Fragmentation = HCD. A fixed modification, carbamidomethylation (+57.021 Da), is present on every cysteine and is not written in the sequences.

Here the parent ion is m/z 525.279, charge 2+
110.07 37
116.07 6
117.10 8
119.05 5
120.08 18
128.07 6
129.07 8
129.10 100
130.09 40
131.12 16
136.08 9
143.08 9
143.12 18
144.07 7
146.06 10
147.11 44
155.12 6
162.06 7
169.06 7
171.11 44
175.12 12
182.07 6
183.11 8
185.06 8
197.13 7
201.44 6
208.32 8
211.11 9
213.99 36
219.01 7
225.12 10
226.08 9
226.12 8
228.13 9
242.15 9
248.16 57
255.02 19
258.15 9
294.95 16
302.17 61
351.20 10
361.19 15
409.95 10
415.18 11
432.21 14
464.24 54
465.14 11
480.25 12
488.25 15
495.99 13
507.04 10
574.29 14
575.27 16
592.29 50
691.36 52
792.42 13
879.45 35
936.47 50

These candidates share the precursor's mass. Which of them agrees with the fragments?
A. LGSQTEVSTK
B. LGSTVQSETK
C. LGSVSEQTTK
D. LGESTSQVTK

B, that is, LGSTVQSETK.

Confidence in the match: 99%
Fragment matches: 129.10 y1-H2O, 130.09 y1-NH3, 143.12 a2, 147.11 y1, 171.11 b2, 228.13 internal VQ, 248.16 y2, 258.15 b3, 464.24 y4, 574.29 y5-H2O, 575.27 y5-NH3, 592.29 y5, 691.36 y6, 792.42 y7, 879.45 y8, 936.47 y9